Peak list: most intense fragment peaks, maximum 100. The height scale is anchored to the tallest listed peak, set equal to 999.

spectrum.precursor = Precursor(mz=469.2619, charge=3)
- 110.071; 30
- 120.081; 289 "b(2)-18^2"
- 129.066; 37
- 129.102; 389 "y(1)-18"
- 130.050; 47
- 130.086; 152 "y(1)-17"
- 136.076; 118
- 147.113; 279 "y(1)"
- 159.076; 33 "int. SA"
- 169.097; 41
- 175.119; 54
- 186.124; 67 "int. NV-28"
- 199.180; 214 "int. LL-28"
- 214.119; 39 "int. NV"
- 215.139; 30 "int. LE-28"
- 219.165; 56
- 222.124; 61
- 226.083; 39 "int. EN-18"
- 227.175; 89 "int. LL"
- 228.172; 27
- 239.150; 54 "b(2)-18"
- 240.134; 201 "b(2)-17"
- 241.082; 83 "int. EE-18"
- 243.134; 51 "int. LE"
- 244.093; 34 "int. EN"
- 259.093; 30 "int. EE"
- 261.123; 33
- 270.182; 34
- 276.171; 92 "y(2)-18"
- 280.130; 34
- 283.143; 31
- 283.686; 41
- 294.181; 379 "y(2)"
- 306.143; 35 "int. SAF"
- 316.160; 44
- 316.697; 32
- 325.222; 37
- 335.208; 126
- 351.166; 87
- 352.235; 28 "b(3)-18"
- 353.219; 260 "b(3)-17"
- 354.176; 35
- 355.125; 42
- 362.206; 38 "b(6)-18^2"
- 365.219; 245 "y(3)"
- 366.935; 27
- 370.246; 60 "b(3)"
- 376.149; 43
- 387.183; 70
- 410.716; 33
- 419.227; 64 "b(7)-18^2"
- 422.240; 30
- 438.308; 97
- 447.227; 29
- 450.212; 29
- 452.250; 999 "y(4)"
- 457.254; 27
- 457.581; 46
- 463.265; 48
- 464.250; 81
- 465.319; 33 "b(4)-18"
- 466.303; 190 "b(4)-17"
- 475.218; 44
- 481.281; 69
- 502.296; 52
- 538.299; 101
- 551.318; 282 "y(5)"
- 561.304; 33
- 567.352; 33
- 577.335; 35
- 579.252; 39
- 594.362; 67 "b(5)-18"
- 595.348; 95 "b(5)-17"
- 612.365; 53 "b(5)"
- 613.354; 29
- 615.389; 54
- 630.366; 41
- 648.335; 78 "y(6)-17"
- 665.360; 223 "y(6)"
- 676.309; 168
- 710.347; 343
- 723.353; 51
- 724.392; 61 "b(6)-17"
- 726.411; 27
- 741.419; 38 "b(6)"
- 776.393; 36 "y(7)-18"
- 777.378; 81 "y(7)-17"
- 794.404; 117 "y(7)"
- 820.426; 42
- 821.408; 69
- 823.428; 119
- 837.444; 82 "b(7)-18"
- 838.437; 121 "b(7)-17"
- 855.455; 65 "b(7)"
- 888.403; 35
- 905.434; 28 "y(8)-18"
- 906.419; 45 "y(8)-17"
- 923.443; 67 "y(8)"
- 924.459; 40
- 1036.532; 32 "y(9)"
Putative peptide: QKLLEENVSAFK (confidence 0.99)
Modifications: none | Elemental formula: C63H104N16O20 | Matched intensity: 67%

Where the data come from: The sample derives from Homo sapiens. The proteins underwent trypsin digestion. The experiment used HCD for fragmentation.